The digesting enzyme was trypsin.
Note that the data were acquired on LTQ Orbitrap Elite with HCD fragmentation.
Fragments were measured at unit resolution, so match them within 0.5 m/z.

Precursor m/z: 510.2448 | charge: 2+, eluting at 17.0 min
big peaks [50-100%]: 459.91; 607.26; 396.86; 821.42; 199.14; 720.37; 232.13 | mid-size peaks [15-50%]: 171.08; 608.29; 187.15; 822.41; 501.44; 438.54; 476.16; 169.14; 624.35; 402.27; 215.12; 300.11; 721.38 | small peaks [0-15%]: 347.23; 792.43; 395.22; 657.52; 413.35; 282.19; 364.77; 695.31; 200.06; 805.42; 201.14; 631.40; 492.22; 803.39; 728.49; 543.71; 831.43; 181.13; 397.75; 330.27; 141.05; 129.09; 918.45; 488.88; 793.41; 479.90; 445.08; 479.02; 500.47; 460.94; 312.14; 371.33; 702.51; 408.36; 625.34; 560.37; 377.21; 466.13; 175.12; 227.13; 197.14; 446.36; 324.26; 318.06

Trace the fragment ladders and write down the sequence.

Precursor: m/z 510.2448; charge: 2+; neutral mass: 1018.475 Da.

y series, read from the C-terminus, starting from water plus a proton (19.018):
y1 175.12: +156.10 = R
y2 232.13: +57.01 = G
y3 347.23: +115.10 = D
y4 476.16: +128.93 = E
y5 607.26: +131.10 = M
y6 720.37: +113.11 = L/I
y7 821.42: +101.05 = T
y8 918.45: +97.03 = P
Difference between MH+ and the last y ion: 101.03 = T

From a start of one proton (1.007), the b ions read from the N-terminal end:
b2 199.14: +198.13 = a mass that would fit P + T, or V + V
b3 300.11: +100.97 = T
b4 413.35: +113.24 = L/I

Peptide matched to the spectrum: TPTLMEDGR, computed mass 1018.475 Da. The steps do not tell L from I, so the letters chosen there are not shown by the ladders.

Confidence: confident, 99%
Identified fragments: 459.91 -> y8²⁺, 607.26 -> y5, 821.42 -> y7, 199.14 -> b2, 720.37 -> y6, 232.13 -> y2, 171.08 -> a2, 608.29 -> y5+i, 822.41 -> y7+i, 501.44 -> p-H2O²⁺, 476.16 -> y4, 402.27 -> y7-H2O²⁺, 215.12 -> y2-NH3, 300.11 -> b3, 721.38 -> y6+i, 347.23 -> y3, 395.22 -> b4-H2O, 413.35 -> b4, 282.19 -> b3-H2O, 803.39 -> y7-H2O, 181.13 -> b2-H2O, 330.27 -> y3-NH3, 918.45 -> y8, 175.12 -> y1